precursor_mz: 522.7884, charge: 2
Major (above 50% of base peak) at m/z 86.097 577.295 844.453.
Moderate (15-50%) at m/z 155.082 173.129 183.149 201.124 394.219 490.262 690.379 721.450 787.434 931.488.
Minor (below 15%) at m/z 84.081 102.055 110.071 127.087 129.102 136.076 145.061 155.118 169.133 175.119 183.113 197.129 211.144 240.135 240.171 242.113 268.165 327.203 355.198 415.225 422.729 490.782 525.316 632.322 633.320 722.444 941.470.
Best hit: LSGPISESVR (0.99)
Calculated mass: 1043.5611 Da
Mass error: +1.1 ppm
Explained intensity: 82%
Cleavages seen: 7 of 9
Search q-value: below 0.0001
Protein's organism: Sordaria macrospora
Precursor neutral mass: 1043.562 Da
Residues the ladder does not order: E7-V9
Interpreted peaks: 86.097 [imm L/I] | 102.055 [imm E] | 127.087 [internal-GP-CO] | 145.061 [internal-SG] | 155.082 [internal-GP] | 173.129 [a2] | 175.119 [y1] | 183.113 [b2-H2O] | 183.149 [internal-PI-CO] | 201.124 [b2] | 211.144 [internal-PI] | 240.135 [b3-H2O] | 242.113 [internal-SGP] | 268.165 [internal-GPI] | 327.203 [a4] | 355.198 [b4] | 394.219 [y7(2+)] | 422.729 [y8(2+)] | 490.262 [y4] | 577.295 [y5] | 690.379 [y6] | 787.434 [y7] | 844.453 [y8] | 931.488 [y9]

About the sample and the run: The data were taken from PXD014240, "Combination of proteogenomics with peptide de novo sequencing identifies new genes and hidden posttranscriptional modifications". The sample derives from Sordaria macrospora. Recorded for this sample: strain: R19027 (wild type); genotype: wild type; genome: PRJNA391581; material: mycelium; time: 7 days; medium: BMM liquid medium; method: trypsin digestion, pH 8. Proteins were digested with trypsin.